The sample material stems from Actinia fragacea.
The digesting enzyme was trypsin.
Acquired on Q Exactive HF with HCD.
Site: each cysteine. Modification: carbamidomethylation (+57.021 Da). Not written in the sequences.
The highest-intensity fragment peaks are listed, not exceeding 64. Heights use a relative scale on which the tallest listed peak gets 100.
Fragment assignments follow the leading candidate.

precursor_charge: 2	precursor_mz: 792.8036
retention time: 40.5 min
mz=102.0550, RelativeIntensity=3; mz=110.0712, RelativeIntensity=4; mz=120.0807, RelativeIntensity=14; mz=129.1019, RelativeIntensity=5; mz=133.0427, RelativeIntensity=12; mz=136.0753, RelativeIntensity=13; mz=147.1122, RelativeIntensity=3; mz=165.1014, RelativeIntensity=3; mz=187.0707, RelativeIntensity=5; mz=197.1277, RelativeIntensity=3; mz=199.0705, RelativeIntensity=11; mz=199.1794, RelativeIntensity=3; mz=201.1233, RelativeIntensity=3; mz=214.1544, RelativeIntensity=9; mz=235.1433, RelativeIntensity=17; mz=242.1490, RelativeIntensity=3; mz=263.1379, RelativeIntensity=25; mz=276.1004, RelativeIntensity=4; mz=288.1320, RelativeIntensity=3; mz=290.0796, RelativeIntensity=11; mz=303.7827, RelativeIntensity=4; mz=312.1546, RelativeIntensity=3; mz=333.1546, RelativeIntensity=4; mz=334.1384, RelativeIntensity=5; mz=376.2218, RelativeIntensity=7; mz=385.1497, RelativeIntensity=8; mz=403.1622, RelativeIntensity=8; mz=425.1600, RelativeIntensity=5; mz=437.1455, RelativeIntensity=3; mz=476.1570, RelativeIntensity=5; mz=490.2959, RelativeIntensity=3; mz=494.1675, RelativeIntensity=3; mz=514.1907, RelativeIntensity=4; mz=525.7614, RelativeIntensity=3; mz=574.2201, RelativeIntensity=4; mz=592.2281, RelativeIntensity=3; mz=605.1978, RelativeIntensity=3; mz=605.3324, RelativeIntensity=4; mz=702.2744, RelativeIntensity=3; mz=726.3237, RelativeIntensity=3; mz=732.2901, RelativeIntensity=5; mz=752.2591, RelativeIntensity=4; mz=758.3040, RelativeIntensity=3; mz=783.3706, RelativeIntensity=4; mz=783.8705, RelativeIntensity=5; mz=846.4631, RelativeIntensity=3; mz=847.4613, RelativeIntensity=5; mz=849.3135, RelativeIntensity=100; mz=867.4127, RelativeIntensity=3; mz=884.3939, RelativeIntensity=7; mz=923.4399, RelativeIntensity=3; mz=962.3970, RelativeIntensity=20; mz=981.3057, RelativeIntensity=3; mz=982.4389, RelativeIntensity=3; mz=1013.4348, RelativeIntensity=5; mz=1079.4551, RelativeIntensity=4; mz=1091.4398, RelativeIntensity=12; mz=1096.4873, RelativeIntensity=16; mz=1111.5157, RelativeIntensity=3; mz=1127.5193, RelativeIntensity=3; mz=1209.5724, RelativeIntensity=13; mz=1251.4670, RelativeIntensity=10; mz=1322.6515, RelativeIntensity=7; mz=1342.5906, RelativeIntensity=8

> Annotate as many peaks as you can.
- 276.1004: y2 +PC
- 592.2281: y4 +CR
- 752.2591: y5 +C
- 849.3135: y6 +P
- 425.1600: y6++
- 962.3970: y7 +L
- 1091.4398: y8 +E
- 1251.4670: y9 +C
- 187.0707: b2 +EG
- 334.1384: b3 +F
- 494.1675: b4 +C
- 574.2201: y4-H2O
- 476.1570: b4-H2O
- 605.1978: b5-H2O
- 102.0550: a1
- 290.0796: internal-CE
- 385.1497: internal-CEL-H2O
- 403.1622: internal-CEL
- 437.1455: internal-FCE
- 120.0807: imm(F)
- 133.0427: imm(C(cam))

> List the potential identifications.
EGFCELPCCRPC, probability 99%

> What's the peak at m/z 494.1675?
m/z 494.1675 is assigned as b4, that is, the first 4 residues (EGFC), charge 1+.

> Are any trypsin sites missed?
Zero missed sites.

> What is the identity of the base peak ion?
m/z 849.3135 corresponds to y6, i.e. the last 6 residues (PCCRPC), charge 1+.

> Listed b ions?
b2, b3 and b4.